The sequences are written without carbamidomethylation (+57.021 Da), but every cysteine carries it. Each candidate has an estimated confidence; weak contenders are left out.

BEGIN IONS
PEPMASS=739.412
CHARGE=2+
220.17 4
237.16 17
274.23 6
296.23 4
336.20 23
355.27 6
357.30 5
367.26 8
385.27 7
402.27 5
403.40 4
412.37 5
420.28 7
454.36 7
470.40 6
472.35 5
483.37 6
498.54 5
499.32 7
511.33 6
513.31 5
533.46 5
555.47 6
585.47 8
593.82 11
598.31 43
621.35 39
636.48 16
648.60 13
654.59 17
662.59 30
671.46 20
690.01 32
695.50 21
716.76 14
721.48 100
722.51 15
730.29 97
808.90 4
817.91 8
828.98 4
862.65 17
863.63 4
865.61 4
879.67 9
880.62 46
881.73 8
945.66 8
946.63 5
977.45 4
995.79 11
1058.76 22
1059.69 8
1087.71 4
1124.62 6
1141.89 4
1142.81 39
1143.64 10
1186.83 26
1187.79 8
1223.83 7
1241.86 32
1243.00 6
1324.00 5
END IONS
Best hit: VHVFDHPLIQHK(+8)
Reliability: 98%
Runners-up: nothing close
PTMs: a heavy SILAC label on K12 | Formula: C63[13C]6H104N18[15N]2O16 | Calculated mass: 1476.8081 Da | Intensity explained: 61% | Bonds covered: 9 of 11 | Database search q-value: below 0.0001 | From protein: Uracil phosphoribosyltransferase (upp, A6QIV6) | Position in protein: 4-15 | Taxon: Staphylococcus aureus
Annotated peaks: 420.28 (y3), 533.46 (y4), 880.62 (y7), 995.79 (y8), 498.54 (y8²⁺), 1142.81 (y9), 1241.86 (y10), 621.35 (y10²⁺), 690.01 (y11²⁺), 237.16 (b2), 336.20 (b3), 483.37 (b4), 598.31 (b5), 945.66 (b8), 1058.76 (b9), 1186.83 (b10), 1324.00 (b11), 662.59 (b11²⁺), 274.23 (y2-H2O), 862.65 (y7-H2O), 1124.62 (y9-H2O), 1223.83 (y10-H2O), 730.29 (p-H2O²⁺), 881.73 (y7+i), 946.63 (b8+i), 1059.69 (b9+i), 1143.64 (y9+i), 1187.79 (b10+i), 1243.00 (y10+i)

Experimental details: The biological source of the sample is Staphylococcus aureus subsp. aureus str. Newman. Glass-bead lysis, TCEP reduction, iodoacetamide alkylation, tryptic in-solution digest, C18 ZipTip desalting; nanoLC (20 cm C18, 180 min acetonitrile gradient) on Orbitrap Elite/Velos Pro, full scan at 60,000 resolution, top-20 CID MS/MS in ion trap. Sample conditions: strain: Newman; material: cells; medium: chemically defined medium without methionine; treatment: methionine addition after methionine deprivation; dose: 10 mM methionine. Digested with trypsin. MS2 resolution: low (0.5 m/z tolerance).